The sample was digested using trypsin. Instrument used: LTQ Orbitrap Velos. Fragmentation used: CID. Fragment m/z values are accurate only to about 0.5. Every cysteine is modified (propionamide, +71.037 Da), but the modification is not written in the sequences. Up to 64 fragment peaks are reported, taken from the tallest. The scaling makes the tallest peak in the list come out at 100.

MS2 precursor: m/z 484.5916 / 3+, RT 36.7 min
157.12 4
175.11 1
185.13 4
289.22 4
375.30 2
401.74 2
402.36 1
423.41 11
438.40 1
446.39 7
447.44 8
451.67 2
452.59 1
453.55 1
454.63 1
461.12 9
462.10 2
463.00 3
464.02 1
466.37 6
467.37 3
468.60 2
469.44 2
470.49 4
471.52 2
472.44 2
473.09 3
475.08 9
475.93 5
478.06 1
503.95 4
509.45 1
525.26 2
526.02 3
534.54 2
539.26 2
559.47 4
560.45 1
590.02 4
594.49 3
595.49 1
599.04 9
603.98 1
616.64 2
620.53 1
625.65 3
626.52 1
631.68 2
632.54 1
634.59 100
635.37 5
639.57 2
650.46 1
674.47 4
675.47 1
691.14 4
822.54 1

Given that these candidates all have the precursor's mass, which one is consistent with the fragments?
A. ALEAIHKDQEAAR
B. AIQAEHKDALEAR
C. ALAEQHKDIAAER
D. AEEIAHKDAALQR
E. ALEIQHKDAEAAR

It is C, ALAEQHKDIAAER. Ion matches (b and y): 11 for A, 15 for B, 17 for C, 6 for D and 10 for E.

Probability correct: 99%
Fragment assignments: 375.30 is y(3) +AER; 446.39 is y(4) +A; 559.47 is y(5) +I; 674.47 is y(6) +D; 401.74 is y(7)++ +K; 470.49 is y(8)++ +H; 534.54 is y(9)++ +Q; 599.04 is y(10)++ +E; 634.59 is y(11)++ +A; 423.41 is y(11)+++; 691.14 is y(12)++ +L; 461.12 is y(12)+++; 185.13 is b(2) +AL; 447.44 is b(8)++; 503.95 is b(9)++ +I; 560.45 is y(5) isotope; 675.47 is y(6) isotope